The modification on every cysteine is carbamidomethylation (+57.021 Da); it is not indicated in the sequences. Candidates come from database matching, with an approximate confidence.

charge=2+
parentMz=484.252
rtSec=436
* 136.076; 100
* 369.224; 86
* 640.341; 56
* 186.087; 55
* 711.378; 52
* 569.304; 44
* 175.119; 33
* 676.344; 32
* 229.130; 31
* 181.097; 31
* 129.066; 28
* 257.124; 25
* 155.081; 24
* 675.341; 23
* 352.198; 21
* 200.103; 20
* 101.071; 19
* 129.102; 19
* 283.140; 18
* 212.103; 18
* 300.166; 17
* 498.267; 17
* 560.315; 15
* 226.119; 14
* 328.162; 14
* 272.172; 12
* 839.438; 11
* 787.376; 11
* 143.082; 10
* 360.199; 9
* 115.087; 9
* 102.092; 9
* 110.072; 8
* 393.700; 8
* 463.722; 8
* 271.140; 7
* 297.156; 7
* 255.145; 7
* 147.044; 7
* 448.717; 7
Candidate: GAGAAAAEPPR
Probability correct: 0.99
Competing matches: none close
Modifications: none
Formula: C40H66N14O14
Share of listed intensity explained: 61%
Protein: AAA+ ATPase domain-containing protein (CHLRE_14g627576v5, A0A2K3CYE9)
Position in protein: 3449-3459
Organism: Chlamydomonas reinhardtii
Residues the ladder does not order: G1-A2
Peaks accounted for:
- 175.12: y1
- 272.17: y2
- 369.22: y3
- 498.27: y4
- 569.30: y5
- 640.34: y6
- 711.38: y7
- 839.44: y9
- 129.07: b2
- 186.09: b3
- 257.12: b4
- 328.16: b5
- 255.15: y2-NH3
- 352.20: y3-NH3
- 101.07: a2
- 229.13: a4
- 300.17: a5
- 115.09: internal AA-CO
- 143.08: internal AA
- 200.10: internal AGA
- 271.14: internal AGAA

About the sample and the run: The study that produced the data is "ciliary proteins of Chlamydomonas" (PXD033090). Species sampled: Chlamydomonas reinhardtii. Conditions of this sample: strain: 21gr (CC-1690, mt+); genotype: wild type; material: cilia. Proteins were cut into peptides with trypsin. Measured on Q Exactive HF (HCD).